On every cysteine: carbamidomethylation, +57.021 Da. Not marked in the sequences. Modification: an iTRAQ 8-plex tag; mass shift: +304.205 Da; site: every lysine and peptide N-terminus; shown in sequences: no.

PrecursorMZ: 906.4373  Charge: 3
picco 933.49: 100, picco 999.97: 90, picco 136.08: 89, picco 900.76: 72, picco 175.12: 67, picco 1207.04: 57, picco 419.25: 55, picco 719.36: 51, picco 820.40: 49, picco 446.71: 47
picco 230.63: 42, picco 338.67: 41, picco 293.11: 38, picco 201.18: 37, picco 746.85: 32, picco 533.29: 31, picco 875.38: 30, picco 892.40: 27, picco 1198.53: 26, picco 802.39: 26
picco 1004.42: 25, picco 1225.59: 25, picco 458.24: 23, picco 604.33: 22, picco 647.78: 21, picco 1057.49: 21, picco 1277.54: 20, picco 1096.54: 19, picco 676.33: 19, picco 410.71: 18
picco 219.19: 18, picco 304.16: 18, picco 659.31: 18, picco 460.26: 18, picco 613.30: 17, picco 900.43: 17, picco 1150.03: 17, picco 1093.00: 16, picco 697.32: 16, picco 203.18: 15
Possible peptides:
#1 NNADTLYEVVCLESESERER - almost certain
Modifications: only the fixed ones; Formula: C105[13C]7H181N32[15N]O43S; Precursor mass error: -0.6 ppm; Intensity explained: 85%; Neutral mass: 2716.290 Da; Residues whose order the peaks leave open: C11-E13, S14-E15, S16-E17
Annotation: y1 = 175.12, y2 = 304.16, y3 = 460.26, y3++ = 230.63, y5 = 676.33, y5++ = 338.67, y7 = 892.40, y7++ = 446.71, y10++ = 647.78, y11++ = 697.32, y12++ = 746.85, y16++ = 999.97, y17++ = 1057.49, y18++ = 1093.00, y19++ = 1150.03, b1 = 419.25, b2 = 533.29, b3 = 604.33, b4 = 719.36, b5 = 820.40, b6 = 933.49, b7 = 1096.54, b8 = 1225.59, y5-NH3 = 659.31, y7-NH3 = 875.38, y8-NH3 = 1004.42, y10-NH3 = 1277.54, b5-H2O = 802.39, precursor-H2O+++ = 900.43, precursor-NH3+++ = 900.76, internal YE = 293.11, Y immonium = 136.08

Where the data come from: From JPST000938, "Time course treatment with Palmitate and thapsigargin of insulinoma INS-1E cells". Organism(s): Rattus rattus. Digestion was done with trypsin. Spectra from LTQ Orbitrap Velos, fragmentation method HCD.